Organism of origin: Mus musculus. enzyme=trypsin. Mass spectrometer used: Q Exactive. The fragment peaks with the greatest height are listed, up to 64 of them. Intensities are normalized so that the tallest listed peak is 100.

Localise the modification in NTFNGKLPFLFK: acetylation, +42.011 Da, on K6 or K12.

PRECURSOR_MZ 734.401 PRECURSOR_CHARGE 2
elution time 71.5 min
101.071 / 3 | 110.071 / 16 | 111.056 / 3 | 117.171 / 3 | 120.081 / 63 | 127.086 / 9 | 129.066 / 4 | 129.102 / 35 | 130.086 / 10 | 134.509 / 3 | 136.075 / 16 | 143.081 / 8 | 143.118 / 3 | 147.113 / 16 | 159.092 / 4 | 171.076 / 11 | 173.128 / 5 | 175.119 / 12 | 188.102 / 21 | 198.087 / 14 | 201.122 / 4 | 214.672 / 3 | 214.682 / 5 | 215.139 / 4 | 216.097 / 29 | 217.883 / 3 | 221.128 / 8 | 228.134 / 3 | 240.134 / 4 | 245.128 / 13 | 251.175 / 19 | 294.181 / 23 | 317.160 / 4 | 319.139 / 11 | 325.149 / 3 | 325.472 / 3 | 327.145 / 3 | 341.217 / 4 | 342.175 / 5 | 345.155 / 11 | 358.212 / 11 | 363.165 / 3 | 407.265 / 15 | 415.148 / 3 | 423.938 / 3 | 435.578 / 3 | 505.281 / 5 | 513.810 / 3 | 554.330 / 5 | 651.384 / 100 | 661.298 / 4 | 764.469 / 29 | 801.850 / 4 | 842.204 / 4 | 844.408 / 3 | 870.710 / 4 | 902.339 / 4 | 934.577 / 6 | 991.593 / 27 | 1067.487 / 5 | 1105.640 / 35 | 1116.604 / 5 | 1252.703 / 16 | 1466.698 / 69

The site that agrees with y2+ at 294.181, y5+ at 651.384 and y6+ at 764.469 is K6 and not K12. The site is K6, that is, NTFNGK(+42.01)LPFLFK.

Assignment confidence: confident, 99%
Identified fragments:
ion	m/z
immonium F	120.081
y1-H2O+	129.102
y1-NH3+	130.086
immonium K(ac)	143.118
y1+	147.113
a2+	188.102
b2-H2O+	198.087
b2+	216.097
int. GK(+42.01)	228.134
int. PF	245.128
y2+	294.181
int. FNG	319.139
int. GK(+42.01)L	341.217
int. NGK(+42.01)	342.175
b3-H2O+	345.155
int. LPF	358.212
b3+	363.165
y3+	407.265
int. PFLF	505.281
y4+	554.330
y5+	651.384
y6+	764.469
y7+	934.577
y8+	991.593
y9+	1105.640
y10+	1252.703